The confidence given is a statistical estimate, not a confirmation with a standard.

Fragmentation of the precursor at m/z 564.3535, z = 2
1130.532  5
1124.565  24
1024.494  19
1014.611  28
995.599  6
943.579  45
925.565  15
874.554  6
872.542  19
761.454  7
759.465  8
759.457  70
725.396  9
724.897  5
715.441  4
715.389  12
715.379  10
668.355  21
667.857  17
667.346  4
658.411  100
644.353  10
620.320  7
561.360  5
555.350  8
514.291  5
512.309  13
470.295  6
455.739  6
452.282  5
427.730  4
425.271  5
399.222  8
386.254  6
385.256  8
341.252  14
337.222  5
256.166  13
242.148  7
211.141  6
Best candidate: IAALTPSLTLK [confident, 99%]
PTMs: none | Monoisotopic mass: 1126.6962 Da | Intensity explained: 58% | Cleavages seen: 6 of 10 | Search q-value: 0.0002 | Termini: one end was not made by the enzyme
What each peak is:
1130.532  5 ?
1124.565  24 ?
1024.494  19 ?
1014.611  28 y10
995.599  6 ?
943.579  45 y9
925.565  15 y9-18
874.554  6 ?
872.542  19 y8
761.454  7 ?
759.465  8 ?
759.457  70 y7
725.396  9 ?
724.897  5 ?
715.441  4 ?
715.389  12 ?
715.379  10 ?
668.355  21 ?
667.857  17 ?
667.346  4 ?
658.411  100 y6
644.353  10 ?
620.320  7 ?
561.360  5 y5
555.350  8 parent-18^2
514.291  5 ?
512.309  13 int PSLTL
470.295  6 b5
455.739  6 ?
452.282  5 b5-18
427.730  4 ?
425.271  5 ?
399.222  8 int LTPS
386.254  6 ?
385.256  8 ?
341.252  14 ?
337.222  5 ?
256.166  13 b3
242.148  7 ?
211.141  6 ?

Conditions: The material is from Akkermansia muciniphila ATCC BAA-835. Recorded for this sample: strain: ATCC BAA-835; treatment: monoculture; medium: BHI base medium; material: cell pellet; time: 24 h. The digestion used trypsin. The spectra were recorded on timsTOF Pro.